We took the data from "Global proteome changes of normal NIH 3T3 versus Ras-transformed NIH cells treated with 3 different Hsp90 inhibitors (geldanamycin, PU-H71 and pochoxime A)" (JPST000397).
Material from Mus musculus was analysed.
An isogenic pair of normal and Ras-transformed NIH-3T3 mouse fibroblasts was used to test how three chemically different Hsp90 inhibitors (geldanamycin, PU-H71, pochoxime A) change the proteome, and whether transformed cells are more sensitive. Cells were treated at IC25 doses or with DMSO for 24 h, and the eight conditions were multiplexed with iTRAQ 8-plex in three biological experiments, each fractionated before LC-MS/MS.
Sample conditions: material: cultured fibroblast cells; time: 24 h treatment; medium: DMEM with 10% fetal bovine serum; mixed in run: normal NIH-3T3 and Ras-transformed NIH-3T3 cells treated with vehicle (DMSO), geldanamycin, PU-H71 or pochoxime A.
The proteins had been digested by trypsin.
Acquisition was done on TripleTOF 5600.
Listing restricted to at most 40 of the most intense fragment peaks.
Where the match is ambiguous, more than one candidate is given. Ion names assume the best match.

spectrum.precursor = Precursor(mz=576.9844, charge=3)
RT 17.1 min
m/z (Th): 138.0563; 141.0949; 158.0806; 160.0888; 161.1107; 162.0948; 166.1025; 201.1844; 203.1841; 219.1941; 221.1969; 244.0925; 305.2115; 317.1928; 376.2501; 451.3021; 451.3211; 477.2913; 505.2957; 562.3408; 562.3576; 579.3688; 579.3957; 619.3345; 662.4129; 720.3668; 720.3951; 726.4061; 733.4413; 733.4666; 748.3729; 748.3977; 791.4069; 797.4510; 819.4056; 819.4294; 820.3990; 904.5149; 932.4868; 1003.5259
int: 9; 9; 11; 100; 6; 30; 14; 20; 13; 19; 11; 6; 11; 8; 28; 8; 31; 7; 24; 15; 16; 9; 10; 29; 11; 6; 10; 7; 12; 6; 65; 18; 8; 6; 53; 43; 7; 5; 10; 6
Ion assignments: y1 at 451.3211; y2 at 579.3688; y3 at 726.4061; y4 at 797.4510; b1 at 376.2501; b2 at 505.2957; b3 at 619.3345; b4 at 748.3729; b5 at 819.4056; b6 at 932.4868; b7 at 1003.5259; y2-NH3 at 562.3576; y3-CH4SO at 662.4129; y4-CH4SO at 733.4413; a2 at 477.2913; int(EN) at 244.0925; cleaved tag at 305.2115
Likeliest peptide: [iTRAQ8plex]-AENEALAM[Oxidation]QK[iTRAQ8plex]
Confidence in the match: firm, 99%
Competing matches: none found
Modified residues: an iTRAQ 8-plex tag on the N-terminus, oxidation on M8 and an iTRAQ 8-plex tag on K10
Chemical formula: C59[13C]14H125N19[15N]2O24S
Calculated mass: 1727.9337 Da
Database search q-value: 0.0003
Observed mass: 1727.931 Da
Order not fixed by the main ion series: none